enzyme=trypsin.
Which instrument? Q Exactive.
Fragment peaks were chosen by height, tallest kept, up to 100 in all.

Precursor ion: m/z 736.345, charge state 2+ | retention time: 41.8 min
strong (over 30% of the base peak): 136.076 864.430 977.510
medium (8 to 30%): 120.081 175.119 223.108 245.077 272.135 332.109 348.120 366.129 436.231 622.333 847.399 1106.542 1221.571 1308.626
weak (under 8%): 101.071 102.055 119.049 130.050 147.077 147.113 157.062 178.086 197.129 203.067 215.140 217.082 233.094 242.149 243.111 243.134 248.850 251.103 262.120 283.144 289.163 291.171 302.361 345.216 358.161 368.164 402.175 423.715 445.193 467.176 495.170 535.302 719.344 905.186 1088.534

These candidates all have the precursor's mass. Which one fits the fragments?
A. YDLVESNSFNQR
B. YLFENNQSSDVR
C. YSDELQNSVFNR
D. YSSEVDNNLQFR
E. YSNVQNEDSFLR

C
The b and y ion matches total 2 for A, 2 for B, 13 for C, 5 for D and 4 for E.

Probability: 0.99
Assigned peaks: 101.071 [imm Q], 102.055 [imm E], 120.081 [imm F], 136.076 [imm Y], 175.119 [y1], 203.067 [int. SD], 215.140 [int. EL-28], 217.082 [int. DE-28], 223.108 [a2], 233.094 [b2-18], 242.149 [int. LQ], 243.111 [int. QN], 243.134 [int. EL], 245.077 [int. DE], 251.103 [b2], 262.120 [int. FN], 272.135 [y2-17], 289.163 [y2], 332.109 [int. SDE], 348.120 [b3-18], 358.161 [int. DEL], 366.129 [b3], 423.715 [y7-18^2+], 436.231 [y3], 445.193 [int. SDEL], 467.176 [a4], 495.170 [b4], 535.302 [y4], 622.333 [y5], 719.344 [y6-17], 847.399 [y7-17], 864.430 [y7], 977.510 [y8], 1088.534 [y9-18], 1106.542 [y9], 1221.571 [y10], 1308.626 [y11]